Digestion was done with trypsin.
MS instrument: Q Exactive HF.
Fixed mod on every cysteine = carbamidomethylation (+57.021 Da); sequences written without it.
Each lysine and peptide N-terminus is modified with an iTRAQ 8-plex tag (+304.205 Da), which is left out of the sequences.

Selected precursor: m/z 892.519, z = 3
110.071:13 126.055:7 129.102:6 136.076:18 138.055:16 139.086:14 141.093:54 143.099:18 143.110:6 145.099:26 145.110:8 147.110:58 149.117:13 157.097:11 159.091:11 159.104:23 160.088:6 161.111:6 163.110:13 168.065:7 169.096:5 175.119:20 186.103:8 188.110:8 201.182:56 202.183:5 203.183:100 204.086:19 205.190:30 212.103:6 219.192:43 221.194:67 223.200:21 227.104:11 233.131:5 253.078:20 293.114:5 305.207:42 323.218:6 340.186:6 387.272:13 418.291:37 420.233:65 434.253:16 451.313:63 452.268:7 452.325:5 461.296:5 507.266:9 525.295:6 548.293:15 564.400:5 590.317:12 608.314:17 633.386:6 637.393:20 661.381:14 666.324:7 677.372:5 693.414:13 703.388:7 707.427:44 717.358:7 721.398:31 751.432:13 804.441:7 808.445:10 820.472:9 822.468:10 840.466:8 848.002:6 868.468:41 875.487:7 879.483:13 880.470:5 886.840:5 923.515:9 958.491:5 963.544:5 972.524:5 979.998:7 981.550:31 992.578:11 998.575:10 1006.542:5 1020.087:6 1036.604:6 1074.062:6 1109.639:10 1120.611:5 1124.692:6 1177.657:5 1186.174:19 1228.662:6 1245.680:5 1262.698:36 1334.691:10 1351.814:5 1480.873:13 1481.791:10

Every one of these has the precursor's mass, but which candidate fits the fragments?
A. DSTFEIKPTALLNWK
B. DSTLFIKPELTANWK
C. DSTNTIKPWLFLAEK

(B)
The number of matched b and y ions is 7 for A, 17 for B and 4 for C.

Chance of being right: 99%
Matched peaks: b1 420.233; y1 451.313; b7^2 707.427; b5 868.468; y8 1262.698; b4 721.398; b6 981.550; y2 637.393; b3 608.314; y3 751.432; immonium W 159.091; y4 822.468; y5 923.515; b9^2 820.472; b2 507.266; a5 840.466; b4-H2O 703.388; y9^2 848.002; b13^2 1020.087; int(PEL) 340.186; y6 1036.604; y8-NH3 1245.680; precursor-NH3^3 886.840; b6-H2O 963.544